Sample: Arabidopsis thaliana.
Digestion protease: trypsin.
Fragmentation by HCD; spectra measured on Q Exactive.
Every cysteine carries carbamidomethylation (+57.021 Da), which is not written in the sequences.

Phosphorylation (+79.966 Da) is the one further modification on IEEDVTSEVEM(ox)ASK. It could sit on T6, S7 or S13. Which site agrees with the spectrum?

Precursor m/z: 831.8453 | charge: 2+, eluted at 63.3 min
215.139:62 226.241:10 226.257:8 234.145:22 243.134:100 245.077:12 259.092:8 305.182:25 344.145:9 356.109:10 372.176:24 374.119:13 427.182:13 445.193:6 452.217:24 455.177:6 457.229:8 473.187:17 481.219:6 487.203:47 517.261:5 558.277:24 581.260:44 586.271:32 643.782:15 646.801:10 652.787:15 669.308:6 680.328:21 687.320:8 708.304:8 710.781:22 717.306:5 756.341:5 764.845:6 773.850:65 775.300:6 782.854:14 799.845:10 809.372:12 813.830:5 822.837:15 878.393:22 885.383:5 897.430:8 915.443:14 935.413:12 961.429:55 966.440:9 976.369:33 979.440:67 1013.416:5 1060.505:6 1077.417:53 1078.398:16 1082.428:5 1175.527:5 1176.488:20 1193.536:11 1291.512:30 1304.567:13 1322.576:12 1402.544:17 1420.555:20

The modified residue is S7: IEEDVTS(ph)EVEM(ox)ASK. The ion evidence from b6 at 687.320 and y8 at 976.369 matches a modified S7 and not a modification on T6. What is seen for y3 at 305.182, y4 at 452.217 and y5 at 581.260 fits S7 and does not fit S13.

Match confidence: 0.99
Assignments: 234.145 = y2, 305.182 = y3, 452.217 = y4, 581.260 = y5, 680.328 = y6, 809.372 = y7, 976.369 = y8, 1077.417 = y9, 1176.488 = y10, 1291.512 = y11, 1420.555 = y12, 710.781 = y12^2, 775.300 = y13^2, 243.134 = b2, 372.176 = b3, 487.203 = b4, 586.271 = b5, 687.320 = b6, 1082.428 = b9, 517.261 = y5-CH4SO, 878.393 = y8-H3PO4, 979.440 = y9-H3PO4, 1013.416 = y9-CH4SO, 1193.536 = y11-H3PO4, 1322.576 = y12-H3PO4, 1402.544 = y12-H2O, 669.308 = b6-H2O, 756.341 = b7-H3PO4, 885.383 = b8-H3PO4, 215.139 = a2, 558.277 = a5, 782.854 = prec-H3PO4^2, 799.845 = prec-CH4SO^2, 822.837 = prec-H2O^2, 245.077 = internal ED, 259.092 = internal EE, 344.145 = internal EDV, 356.109 = internal EED-H2O, 374.119 = internal EED, 445.193 = internal EDVT, 473.187 = internal EEDV